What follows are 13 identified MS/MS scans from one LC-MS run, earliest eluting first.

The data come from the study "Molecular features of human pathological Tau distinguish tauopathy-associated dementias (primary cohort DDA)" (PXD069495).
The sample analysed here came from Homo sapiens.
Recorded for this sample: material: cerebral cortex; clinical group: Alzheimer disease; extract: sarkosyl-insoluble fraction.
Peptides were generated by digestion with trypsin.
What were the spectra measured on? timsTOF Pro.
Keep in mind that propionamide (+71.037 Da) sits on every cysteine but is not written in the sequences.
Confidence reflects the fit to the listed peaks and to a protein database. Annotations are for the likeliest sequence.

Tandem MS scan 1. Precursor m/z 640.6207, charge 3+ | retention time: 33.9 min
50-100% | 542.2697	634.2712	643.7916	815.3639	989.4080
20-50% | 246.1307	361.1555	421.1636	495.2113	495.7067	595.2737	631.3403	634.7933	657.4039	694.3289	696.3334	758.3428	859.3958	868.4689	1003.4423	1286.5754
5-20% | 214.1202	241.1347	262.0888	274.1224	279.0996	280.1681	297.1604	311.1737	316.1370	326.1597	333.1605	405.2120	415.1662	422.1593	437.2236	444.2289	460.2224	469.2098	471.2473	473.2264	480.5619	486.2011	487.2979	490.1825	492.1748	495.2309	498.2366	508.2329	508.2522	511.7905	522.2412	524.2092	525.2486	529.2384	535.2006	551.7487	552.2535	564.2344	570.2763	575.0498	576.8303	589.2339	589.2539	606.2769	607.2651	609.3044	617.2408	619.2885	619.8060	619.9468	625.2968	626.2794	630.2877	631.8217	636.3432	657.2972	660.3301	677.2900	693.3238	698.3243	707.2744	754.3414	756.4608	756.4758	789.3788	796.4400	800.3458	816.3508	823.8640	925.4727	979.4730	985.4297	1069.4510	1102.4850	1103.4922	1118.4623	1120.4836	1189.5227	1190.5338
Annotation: internal NV = 214.1202, a2 = 246.1307, b2 = 274.1224, internal NVP = 311.1737, internal VM(ox)N = 361.1555, y3 = 405.2120, b3 = 421.1636, internal VM(ox)NV = 460.2224, y8-H2O^2 = 486.2011, y8^2 = 495.2113, y4-NH3 = 525.2486, b4 = 535.2006, y4 = 542.2697, y9^2 = 551.7487, y10^2 = 595.2737, a5 = 606.2769, b5-NH3 = 617.2408, precursor-CH4SO^3 = 619.2885, internal PSLCGT = 630.2877, b5 = 634.2712, y11-H2O^2 = 634.7933, y11^2 = 643.7916, y5 = 657.2972, y12^2 = 693.3238, y6 = 758.3428, b7-H2O = 800.3458, y7 = 815.3639, y14^2 = 823.8640, y8 = 989.4080, y9 = 1102.4850, y9 iso1 = 1103.4922, y10 = 1189.5227, y10 iso1 = 1190.5338, y11 = 1286.5754
Potential peptides:
- CVM(ox)NVPSLCGTDHTER, probability 0.99

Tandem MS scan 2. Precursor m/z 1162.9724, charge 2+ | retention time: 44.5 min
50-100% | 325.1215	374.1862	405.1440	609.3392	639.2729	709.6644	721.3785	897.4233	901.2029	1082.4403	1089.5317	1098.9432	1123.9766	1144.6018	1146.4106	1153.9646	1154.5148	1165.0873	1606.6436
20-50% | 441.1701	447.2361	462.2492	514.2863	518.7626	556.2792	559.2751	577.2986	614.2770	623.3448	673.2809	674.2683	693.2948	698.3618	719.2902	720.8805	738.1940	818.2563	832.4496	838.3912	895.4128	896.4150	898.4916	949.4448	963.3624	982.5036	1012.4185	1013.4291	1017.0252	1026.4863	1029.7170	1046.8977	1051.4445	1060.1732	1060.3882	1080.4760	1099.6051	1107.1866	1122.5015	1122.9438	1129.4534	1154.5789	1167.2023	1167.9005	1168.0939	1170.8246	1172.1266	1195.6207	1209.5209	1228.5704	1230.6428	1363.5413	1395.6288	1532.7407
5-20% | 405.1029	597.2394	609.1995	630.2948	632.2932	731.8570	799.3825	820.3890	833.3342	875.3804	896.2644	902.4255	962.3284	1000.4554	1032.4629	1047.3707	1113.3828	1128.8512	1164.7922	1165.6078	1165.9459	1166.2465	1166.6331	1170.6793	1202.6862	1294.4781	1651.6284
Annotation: y3 = 462.2492, y4-NH3 = 559.2751, y11-H2O^2 = 673.2809, b6 = 719.2902, y6-H2O = 820.3890, b7 = 833.3342, y6 = 838.3912, y7 = 895.4128, y7 iso1 = 896.4150, y8 = 1032.4629, y17^2 = 1098.9432, b10-H2O = 1146.4106, precursor-H2O^2 = 1153.9646, y13 = 1606.6436
Potential peptides:
- AGCECLNESDEHGFDNCLR, probability 0.90

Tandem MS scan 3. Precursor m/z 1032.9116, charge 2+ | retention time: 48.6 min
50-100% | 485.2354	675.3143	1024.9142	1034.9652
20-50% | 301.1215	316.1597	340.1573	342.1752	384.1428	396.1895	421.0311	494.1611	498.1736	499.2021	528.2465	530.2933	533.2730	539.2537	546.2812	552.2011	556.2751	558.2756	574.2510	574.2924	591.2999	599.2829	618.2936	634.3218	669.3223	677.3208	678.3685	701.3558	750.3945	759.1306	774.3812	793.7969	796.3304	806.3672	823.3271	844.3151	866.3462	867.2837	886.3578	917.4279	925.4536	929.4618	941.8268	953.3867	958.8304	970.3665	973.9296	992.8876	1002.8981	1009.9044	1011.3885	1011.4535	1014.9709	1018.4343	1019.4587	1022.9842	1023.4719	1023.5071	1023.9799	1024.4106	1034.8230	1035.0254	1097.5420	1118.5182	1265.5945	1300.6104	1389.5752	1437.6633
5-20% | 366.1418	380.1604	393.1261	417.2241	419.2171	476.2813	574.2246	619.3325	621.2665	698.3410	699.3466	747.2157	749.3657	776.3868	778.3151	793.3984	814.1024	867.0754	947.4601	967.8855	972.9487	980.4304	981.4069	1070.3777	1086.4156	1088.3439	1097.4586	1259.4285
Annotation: y2-NH3 = 316.1597, y4 = 533.2730, b7-H2O = 574.2246, y5 = 634.3218, b9-H2O = 778.3151, b9 = 796.3304, y7 = 806.3672, y16^2 = 866.3462, b10 = 970.3665, y8 = 980.4304, precursor-NH3^2 = 1024.4106, precursor-NH3^2 iso1 = 1024.9142, b12 = 1259.4285
Potential peptides:
- MTTSGGGGFCDCGDTEAWK, probability 0.90

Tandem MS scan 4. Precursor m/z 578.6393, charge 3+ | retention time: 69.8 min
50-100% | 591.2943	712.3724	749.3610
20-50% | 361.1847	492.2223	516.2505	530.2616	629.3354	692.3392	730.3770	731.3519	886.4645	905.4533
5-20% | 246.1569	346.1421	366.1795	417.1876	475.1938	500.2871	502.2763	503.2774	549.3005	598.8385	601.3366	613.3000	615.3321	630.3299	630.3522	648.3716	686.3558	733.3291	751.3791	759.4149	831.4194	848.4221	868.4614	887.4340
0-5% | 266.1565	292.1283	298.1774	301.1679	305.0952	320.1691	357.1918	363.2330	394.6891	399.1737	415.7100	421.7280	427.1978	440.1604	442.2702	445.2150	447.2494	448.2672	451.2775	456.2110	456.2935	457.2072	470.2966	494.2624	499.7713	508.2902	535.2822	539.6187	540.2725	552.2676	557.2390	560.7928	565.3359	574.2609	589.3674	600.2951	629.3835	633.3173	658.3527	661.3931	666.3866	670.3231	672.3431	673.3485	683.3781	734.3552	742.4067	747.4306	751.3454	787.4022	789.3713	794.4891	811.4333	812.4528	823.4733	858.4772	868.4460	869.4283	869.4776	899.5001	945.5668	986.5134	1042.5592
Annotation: y2 = 246.1569, b3 = 298.1774, internal PTM(ox) = 346.1421, y3 = 361.1847, y7-H2O^2 = 366.1795, y8-H2O^2 = 415.7100, b4-H2O = 427.1978, b4 = 445.2150, y4-NH3 = 475.1938, y4 = 492.2223, b5 = 516.2505, internal PTM(ox)AL = 530.2616, b6-CH4SO = 565.3359, y5-NH3 = 574.2609, y5 = 591.2943, a6 = 601.3366, b6 = 629.3354, b7-CH4SO = 666.3866, y6 = 692.3392, b7-H2O = 712.3724, b7 = 730.3770, y7-H2O = 731.3519, y7 = 749.3610, b8-H2O = 811.4333, y8-NH3 = 831.4194, y8 = 848.4221, a9 = 858.4772, b9-H2O = 868.4614, b9 = 886.4645, y9-H2O = 887.4340, y9 = 905.4533, y10-H2O = 986.5134, b11 = 1042.5592
Potential peptides:
- VPTM(ox)ALTVGVGTVMDAR, probability 0.99

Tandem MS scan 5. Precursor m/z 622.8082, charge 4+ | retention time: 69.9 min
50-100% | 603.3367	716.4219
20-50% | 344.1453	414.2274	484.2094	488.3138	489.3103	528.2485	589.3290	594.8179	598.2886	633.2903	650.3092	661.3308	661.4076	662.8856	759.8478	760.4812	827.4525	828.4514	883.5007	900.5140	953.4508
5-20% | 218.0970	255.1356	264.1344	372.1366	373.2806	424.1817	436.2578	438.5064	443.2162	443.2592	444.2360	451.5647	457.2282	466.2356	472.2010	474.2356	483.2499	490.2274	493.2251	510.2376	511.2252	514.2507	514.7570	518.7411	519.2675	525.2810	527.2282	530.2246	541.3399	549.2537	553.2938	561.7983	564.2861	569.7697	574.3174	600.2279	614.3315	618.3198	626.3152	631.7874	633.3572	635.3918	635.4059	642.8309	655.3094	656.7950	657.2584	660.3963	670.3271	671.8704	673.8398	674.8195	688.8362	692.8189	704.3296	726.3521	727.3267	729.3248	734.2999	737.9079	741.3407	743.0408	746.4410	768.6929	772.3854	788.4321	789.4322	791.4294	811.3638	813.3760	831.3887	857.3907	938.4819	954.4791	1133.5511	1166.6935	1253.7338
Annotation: a2 = 218.0970, internal LDD = 344.1453, y3 = 373.2806, y7-NH3^2 = 414.2274, b12^3 = 443.2162, b4 = 444.2360, internal LDDI = 457.2282, y4 = 488.3138, y5 = 603.3367, b12-H2O^2 = 655.3094, y12^2 = 704.3296, y6 = 716.4219, y7-NH3 = 827.4525, y7-NH3 iso1 = 828.4514, b9 = 953.4508, y17^2 = 954.4791
Potential peptides:
- ACVVHGSDLKDMTSEQLDDILK, probability 0.90

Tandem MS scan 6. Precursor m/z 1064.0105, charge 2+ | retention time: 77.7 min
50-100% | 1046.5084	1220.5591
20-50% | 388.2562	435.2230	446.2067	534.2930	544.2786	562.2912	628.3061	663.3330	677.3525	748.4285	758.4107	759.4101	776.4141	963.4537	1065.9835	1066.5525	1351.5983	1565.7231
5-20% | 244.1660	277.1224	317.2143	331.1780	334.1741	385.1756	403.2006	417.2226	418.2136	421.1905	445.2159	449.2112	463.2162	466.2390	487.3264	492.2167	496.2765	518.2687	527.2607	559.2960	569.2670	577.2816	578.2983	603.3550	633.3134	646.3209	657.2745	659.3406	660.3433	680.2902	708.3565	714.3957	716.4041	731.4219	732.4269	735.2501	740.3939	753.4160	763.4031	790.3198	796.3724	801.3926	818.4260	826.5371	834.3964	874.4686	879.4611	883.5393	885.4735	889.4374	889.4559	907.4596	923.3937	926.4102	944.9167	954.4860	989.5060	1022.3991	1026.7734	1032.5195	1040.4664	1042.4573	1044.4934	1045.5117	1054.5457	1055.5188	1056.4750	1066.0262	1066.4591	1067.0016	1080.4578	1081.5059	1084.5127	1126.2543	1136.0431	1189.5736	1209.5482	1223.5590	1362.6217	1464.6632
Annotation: internal LGY = 334.1741, y4 = 388.2562, a4 = 435.2230, b4-H2O = 445.2159, b4 = 463.2162, y5 = 487.3264, a5 = 534.2930, b5-H2O = 544.2786, b5 = 562.2912, b6 = 663.3330, y7 = 716.4041, a7 = 748.4285, b7-H2O = 758.4107, b7 = 776.4141, y9 = 874.4686, a8 = 879.4611, b8-H2O = 889.4559, b8 = 907.4596, y10 = 989.5060, y11 = 1046.5084, b9 = 1081.5059, y12 = 1220.5591, y13 = 1351.5983, y14 = 1464.6632, y15 = 1565.7231
Potential peptides:
- ELGYVTLMCGDGTNDVGALK, probability 0.99

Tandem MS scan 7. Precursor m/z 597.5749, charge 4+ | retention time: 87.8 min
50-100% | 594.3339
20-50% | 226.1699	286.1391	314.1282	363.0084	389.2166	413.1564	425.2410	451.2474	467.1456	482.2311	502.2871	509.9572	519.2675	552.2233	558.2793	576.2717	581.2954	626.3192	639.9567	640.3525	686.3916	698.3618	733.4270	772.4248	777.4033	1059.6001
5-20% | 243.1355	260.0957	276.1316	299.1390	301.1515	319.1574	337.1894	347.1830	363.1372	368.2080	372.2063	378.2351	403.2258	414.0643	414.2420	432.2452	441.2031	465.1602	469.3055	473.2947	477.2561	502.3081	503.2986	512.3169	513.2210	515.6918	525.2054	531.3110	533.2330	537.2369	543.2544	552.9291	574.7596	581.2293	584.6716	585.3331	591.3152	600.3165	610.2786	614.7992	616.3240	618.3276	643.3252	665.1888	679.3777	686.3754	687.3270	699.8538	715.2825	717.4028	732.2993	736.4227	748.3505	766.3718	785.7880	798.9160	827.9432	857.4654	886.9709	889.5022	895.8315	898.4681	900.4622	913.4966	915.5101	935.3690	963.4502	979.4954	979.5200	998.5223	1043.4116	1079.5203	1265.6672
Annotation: y4-NH3^2 = 243.1355, b3-H2O = 286.1391, y3 = 389.2166, b4 = 403.2258, b5 = 502.2871, y4 = 502.3081, y17^3 = 591.3152, y11^2 = 594.3339, b6 = 616.3240, y13^2 = 686.3916, b7-NH3 = 698.3618, y15^2 = 772.4248, y16-H2O^2 = 827.9432, y7 = 889.5022, y9 = 1059.6001
Potential peptides:
- TTTVVNVEGDALGAGILHHLNQK, probability 0.90

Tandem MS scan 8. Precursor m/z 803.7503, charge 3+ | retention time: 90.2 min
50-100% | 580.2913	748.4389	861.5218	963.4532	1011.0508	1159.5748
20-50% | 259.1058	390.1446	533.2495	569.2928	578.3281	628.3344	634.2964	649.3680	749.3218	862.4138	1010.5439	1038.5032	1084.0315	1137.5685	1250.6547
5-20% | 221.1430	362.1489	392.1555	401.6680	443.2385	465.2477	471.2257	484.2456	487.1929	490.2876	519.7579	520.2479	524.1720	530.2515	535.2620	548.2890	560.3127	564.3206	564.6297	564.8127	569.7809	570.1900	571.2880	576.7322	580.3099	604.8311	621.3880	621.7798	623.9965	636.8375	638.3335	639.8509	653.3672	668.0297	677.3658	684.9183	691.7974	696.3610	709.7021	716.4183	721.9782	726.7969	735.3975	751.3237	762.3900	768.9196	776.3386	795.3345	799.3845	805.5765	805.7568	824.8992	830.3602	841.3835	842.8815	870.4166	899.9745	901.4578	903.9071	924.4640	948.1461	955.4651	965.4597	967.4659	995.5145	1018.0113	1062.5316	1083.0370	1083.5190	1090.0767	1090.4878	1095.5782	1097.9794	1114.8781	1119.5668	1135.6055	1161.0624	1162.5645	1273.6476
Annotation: b3 = 259.1058, a4 = 362.1489, b4 = 390.1446, internal PPGAAA = 465.2477, b5 = 487.1929, y4 = 533.2495, y10-CH4SO^2 = 548.2890, y10-H2O^2 = 571.2880, y10^2 = 580.2913, y11-CH4SO^2 = 604.8311, y5 = 634.2964, y11^2 = 636.8375, y12-H2O^2 = 677.3658, y6 = 749.3218, y7 = 862.4138, y8 = 963.4532, b11 = 967.4659, y20^2 = 1010.5439, y20^2 iso1 = 1011.0508, b12 = 1038.5032, y9 = 1062.5316, y22-H2O^2 = 1095.5782, b13-H2O = 1119.5668, b13 = 1137.5685, y10 = 1159.5748, b14 = 1250.6547
Potential peptides:
- NSGMPPGAAAIAVLPVTLDTPM(ox)NR, probability 0.99

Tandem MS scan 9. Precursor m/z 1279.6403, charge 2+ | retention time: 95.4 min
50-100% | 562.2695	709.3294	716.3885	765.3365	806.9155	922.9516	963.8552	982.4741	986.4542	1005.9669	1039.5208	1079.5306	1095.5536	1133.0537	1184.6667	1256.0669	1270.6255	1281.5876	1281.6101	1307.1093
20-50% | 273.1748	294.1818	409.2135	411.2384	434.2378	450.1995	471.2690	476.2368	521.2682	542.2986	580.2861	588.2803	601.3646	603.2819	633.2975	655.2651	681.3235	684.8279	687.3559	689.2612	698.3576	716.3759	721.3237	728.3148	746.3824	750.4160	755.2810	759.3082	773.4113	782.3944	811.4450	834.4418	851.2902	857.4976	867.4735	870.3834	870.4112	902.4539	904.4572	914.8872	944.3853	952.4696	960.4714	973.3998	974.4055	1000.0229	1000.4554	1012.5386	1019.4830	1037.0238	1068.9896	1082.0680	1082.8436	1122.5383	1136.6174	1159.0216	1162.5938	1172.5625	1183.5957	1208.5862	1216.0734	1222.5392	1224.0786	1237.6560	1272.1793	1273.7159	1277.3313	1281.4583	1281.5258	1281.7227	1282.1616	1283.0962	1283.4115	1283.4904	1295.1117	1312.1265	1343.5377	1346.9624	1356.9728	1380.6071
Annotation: y2 = 294.1818, y3 = 409.2135, b6 = 601.3646, b7 = 716.3885, b8 = 902.4539, y9 = 982.4741, b9 = 1039.5208, y19^2 = 1079.5306, y10 = 1095.5536, b21^2 = 1133.0537, precursor-H2O^2 = 1270.6255
Potential peptides:
- STVLSLDWHPNNVLLAAGSCDFK, probability 0.90

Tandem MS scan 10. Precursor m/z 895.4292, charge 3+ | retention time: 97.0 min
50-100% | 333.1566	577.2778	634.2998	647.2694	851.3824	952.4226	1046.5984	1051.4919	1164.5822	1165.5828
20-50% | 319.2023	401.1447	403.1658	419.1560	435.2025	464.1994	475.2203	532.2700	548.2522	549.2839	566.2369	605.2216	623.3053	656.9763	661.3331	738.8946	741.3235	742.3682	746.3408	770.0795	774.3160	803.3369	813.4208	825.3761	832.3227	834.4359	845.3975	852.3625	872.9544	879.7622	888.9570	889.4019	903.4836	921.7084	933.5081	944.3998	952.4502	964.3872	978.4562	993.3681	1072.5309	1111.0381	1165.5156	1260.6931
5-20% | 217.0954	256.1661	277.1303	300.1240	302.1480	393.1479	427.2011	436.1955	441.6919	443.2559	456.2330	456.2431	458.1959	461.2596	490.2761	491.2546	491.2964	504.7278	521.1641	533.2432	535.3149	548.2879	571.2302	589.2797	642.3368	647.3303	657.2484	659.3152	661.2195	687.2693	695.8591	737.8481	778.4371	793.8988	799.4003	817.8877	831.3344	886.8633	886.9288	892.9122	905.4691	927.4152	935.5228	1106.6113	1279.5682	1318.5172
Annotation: b3 = 333.1566, b4 = 464.1994, a5 = 549.2839, b5 = 577.2778, b6 = 634.2998, y16-NH3^2 = 845.3975, y7 = 851.3824, y8 = 952.4226, b9 = 978.4562, y9 = 1051.4919, y21^2 = 1111.0381, y10 = 1164.5822, y10 iso1 = 1165.5828
Potential peptides:
- NFAMIGLGCGEGGEIIVTDMDTIEK, probability 0.90

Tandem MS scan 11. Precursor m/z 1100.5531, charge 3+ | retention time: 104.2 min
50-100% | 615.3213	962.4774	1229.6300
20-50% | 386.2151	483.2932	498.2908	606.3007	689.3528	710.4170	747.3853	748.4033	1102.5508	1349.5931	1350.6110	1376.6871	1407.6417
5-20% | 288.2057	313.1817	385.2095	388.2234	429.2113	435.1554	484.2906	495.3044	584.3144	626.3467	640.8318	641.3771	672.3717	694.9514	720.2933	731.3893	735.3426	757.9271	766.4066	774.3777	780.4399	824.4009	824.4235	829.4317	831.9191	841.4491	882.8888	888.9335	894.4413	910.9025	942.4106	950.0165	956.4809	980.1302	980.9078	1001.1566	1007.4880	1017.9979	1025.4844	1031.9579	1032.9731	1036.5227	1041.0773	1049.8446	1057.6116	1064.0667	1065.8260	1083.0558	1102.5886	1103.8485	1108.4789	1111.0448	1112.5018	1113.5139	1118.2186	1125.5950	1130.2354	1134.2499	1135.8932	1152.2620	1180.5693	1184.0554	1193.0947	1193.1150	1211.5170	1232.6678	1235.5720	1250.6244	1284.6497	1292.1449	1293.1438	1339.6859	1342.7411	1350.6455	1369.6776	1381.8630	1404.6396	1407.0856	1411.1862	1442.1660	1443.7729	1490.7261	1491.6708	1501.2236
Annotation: b3 = 313.1817, y3 = 386.2151, internal TSMD = 435.1554, b5 = 483.2932, y5 = 606.3007, y11^2 = 615.3213, b8 = 710.4170, y6 = 735.3426, b9-NH3 = 780.4399, y8 = 962.4774, b11 = 1057.6116, y20-NH3^2 = 1113.5139, y11 = 1229.6300, b14 = 1342.7411, y12 = 1376.6871, b15 = 1443.7729
Potential peptides:
- VVNVAGGISFLDAVTSMDFFPGLNLEGYPNR, probability 0.90

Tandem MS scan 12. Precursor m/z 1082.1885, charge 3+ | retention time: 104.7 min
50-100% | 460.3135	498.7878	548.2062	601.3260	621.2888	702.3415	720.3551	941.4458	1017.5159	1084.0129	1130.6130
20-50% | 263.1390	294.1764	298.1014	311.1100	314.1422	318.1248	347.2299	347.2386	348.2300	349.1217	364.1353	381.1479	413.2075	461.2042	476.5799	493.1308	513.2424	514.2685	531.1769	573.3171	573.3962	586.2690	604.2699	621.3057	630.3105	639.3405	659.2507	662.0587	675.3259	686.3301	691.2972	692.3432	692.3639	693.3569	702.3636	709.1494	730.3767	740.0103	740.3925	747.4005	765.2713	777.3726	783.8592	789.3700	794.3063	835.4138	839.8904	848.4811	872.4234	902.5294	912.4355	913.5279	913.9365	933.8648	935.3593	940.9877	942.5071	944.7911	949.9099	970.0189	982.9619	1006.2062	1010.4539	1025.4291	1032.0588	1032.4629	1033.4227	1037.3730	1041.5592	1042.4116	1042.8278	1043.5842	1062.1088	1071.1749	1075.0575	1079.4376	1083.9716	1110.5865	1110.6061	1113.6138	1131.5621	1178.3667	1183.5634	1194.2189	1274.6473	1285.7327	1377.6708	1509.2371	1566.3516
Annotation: y3 = 347.2299, y4 = 460.3135, y5 = 573.3962, b5 = 621.2888, a6 = 692.3639, b6-H2O = 702.3415, b6 = 720.3551, y7 = 848.4811, b9 = 1017.5159, y9 = 1110.5865, b10 = 1130.6130
Potential peptides:
- QIDYTVPTVIAEEMSYMYDFCTLISIK, probability 0.90

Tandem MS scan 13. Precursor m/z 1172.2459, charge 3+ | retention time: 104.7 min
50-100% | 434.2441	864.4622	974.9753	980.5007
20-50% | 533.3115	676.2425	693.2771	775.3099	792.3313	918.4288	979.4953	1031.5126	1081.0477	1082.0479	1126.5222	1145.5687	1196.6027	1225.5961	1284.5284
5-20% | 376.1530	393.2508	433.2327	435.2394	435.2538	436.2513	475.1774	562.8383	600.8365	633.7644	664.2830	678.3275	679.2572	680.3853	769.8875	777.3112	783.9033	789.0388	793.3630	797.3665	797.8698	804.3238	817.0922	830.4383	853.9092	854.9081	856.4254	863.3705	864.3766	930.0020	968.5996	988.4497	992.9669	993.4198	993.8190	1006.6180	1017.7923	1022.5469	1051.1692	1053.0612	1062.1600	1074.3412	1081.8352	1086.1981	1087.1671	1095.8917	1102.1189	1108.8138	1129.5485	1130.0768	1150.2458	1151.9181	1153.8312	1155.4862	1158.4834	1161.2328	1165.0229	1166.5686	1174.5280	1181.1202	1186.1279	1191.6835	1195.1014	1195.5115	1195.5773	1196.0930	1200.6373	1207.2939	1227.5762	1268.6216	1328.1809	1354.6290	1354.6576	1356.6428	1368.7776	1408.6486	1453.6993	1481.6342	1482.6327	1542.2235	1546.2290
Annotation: internal EVM(ox) = 376.1530, y3 = 434.2441, y4 = 533.3115, b5-NH3 = 676.2425, y5 = 680.3853, b5 = 693.2771, b6-NH3 = 775.3099, y13^2 = 783.9033, b6 = 792.3313, b7 = 863.3705, y7 = 864.4622, y8 = 979.4953, y8 iso1 = 980.5007, y9 = 1126.5222, b9 = 1155.4862, precursor-NH3^3 = 1166.5686, y10 = 1225.5961, b10 = 1284.5284, y11 = 1354.6290, y12 = 1453.6993
Potential peptides:
- QCDQFVAEYEPVLIEILVEVM(ox)DPSFVCLK, probability 0.99